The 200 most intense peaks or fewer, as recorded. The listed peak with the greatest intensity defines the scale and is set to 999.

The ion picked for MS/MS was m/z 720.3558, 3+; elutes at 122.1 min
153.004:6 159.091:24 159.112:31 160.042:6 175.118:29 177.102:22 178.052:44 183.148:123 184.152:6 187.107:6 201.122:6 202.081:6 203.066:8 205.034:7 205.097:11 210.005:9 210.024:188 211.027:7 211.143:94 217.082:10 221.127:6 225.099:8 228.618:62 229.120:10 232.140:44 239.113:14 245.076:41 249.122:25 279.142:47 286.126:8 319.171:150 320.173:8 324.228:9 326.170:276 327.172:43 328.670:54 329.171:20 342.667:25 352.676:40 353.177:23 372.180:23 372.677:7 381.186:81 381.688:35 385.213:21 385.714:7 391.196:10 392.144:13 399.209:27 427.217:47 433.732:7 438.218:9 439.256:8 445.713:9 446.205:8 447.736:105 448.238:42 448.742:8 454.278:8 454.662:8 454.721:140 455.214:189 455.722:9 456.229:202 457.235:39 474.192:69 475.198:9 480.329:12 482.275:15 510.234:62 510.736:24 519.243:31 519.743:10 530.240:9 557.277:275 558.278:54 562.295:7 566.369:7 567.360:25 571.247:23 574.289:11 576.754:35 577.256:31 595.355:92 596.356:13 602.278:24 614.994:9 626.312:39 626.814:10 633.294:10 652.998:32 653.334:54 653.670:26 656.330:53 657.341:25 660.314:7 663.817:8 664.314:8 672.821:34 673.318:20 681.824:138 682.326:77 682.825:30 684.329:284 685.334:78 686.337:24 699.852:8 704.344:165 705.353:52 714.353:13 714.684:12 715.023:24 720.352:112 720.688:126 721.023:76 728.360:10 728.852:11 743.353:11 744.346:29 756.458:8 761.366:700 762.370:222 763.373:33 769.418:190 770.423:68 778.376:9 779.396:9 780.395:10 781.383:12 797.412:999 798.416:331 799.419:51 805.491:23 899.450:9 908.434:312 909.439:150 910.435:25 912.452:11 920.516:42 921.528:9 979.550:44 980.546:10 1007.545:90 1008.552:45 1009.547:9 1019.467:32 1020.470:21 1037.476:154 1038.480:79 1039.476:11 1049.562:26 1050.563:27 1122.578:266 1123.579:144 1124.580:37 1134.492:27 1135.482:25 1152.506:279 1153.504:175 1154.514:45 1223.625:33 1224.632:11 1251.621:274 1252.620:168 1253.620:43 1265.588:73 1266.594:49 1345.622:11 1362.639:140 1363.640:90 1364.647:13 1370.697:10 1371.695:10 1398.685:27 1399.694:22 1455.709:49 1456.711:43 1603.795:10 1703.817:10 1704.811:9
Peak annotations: [(175.12, "y1"), (177.10, "internal-FG-28"), (183.15, "internal-PI-28"), (184.15, "internal-PI-28 M+1"), (201.12, "internal-LD-28"), (203.07, "b2"), (205.10, "internal-FG"), (211.14, "internal-PI"), (217.08, "internal-DE-28"), (221.13, "internal-FT-28"), (225.10, "internal-HS"), (228.62, "y4^2"), (229.12, "internal-LD"), (232.14, "y2"), (239.11, "internal-TH"), (245.08, "internal-DE"), (249.12, "internal-FT"), (279.14, "y5^2"), (286.13, "b5^2"), (319.17, "y3"), (320.17, "y3 M+1"), (324.23, "internal-PII"), (326.17, "internal-PLD"), (327.17, "internal-PLD M+1"), (342.67, "b6^2"), (352.68, "y6^2"), (353.18, "y6^2 M+1"), (372.18, "y7-18^2"), (372.68, "y7-17^2"), (381.19, "y7^2"), (381.69, "y7^2 M+1"), (392.14, "internal-DEF"), (399.21, "b7^2"), (438.22, "y4-18"), (439.26, "internal-IPLD"), (445.71, "y8-18^2"), (446.21, "y8-17^2"), (447.74, "b8^2"), (448.24, "b8^2 M+1"), (448.74, "b8^2 M+2"), (454.72, "y8^2"), (455.21, "internal-PLDE"), (456.23, "y4"), (457.24, "y4 M+1"), (474.19, "b4"), (475.20, "b4 M+1"), (480.33, "internal-RPII"), (510.23, "y9-18^2"), (510.74, "y9-18^2 M+1"), (519.24, "y9^2"), (519.74, "y9^2 M+1"), (557.28, "y5"), (558.28, "y5 M+1"), (571.25, "b5"), (576.75, "y10^2"), (577.26, "y10^2 M+1"), (602.28, "internal-PLDEF"), (626.31, "b11^2"), (626.81, "b11^2 M+1"), (633.29, "y11^2"), (653.00, "y17^3"), (653.33, "y17^3 M+1"), (653.67, "y17^3 M+2"), (656.33, "a6"), (672.82, "y12-18^2"), (673.32, "y12-18^2 M+1"), (681.82, "y12^2"), (682.33, "y12^2 M+1"), (682.83, "y12^2 M+2"), (684.33, "b6"), (685.33, "b6 M+1"), (686.34, "b6 M+2"), (699.85, "b12^2"), (704.34, "y6"), (705.35, "y6 M+1"), (714.35, "prec-18^3"), (714.68, "prec-18^3 M+1"), (715.02, "prec-18^3 M+2"), (720.35, "prec^3"), (720.69, "prec^3 M+1"), (721.02, "prec^3 M+2"), (728.36, "b13^2"), (743.35, "y7-18"), (744.35, "y7-17"), (761.37, "y7"), (762.37, "y7 M+1"), (763.37, "y7 M+2"), (769.42, "a7"), (770.42, "a7 M+1"), (779.40, "b7-18"), (780.40, "b7-18 M+1"), (797.41, "b7"), (798.42, "b7 M+1"), (799.42, "b7 M+2"), (908.43, "y8"), (909.44, "y8 M+1"), (910.44, "y8 M+2"), (979.55, "a9"), (980.55, "a9 M+1"), (1007.55, "b9"), (1008.55, "b9 M+1"), (1009.55, "b9 M+2"), (1019.47, "y9-18"), (1020.47, "y9-18 M+1"), (1037.48, "y9"), (1038.48, "y9 M+1"), (1039.48, "y9 M+2"), (1122.58, "b10"), (1123.58, "b10 M+1"), (1124.58, "b10 M+2"), (1134.49, "y10-18"), (1152.51, "y10"), (1153.50, "y10 M+1"), (1154.51, "y10 M+2"), (1223.63, "a11"), (1224.63, "a11 M+1"), (1251.62, "b11"), (1252.62, "b11 M+1"), (1253.62, "b11 M+2"), (1265.59, "y11"), (1266.59, "y11 M+1"), (1345.62, "y12-17"), (1362.64, "y12"), (1363.64, "y12 M+1"), (1364.65, "y12 M+2"), (1370.70, "a12"), (1371.70, "a12 M+1"), (1398.69, "b12"), (1399.69, "b12 M+1"), (1455.71, "b13"), (1456.71, "b13 M+1"), (1703.82, "b15"), (1704.81, "b15 M+1")]
Best match: SDDRPIIPLDEFGFTHSGR 0.99
Formula: C95H143N27O31 | Theoretical neutral mass: 2158.0443 Da | Matched intensity: 91% | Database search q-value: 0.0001 | Precursor neutral mass: 2158.046 Da

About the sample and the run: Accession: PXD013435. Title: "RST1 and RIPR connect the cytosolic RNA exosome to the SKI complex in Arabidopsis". Organism: Arabidopsis thaliana. Co-immunoprecipitation proteomics in Arabidopsis flower buds to identify partners of the cytosolic RNA exosome. GFP-tagged RST1, RIPR, RRP41, RRP45B/CER7 and RRP45A were used as baits, compared with control IPs (wild type or free GFP with anti-GFP antibodies, and anti-HA IPs). Recorded for this sample: strain: Col-0; material: flower buds. The enzyme used for digestion was trypsin. Which instrument? Q Exactive.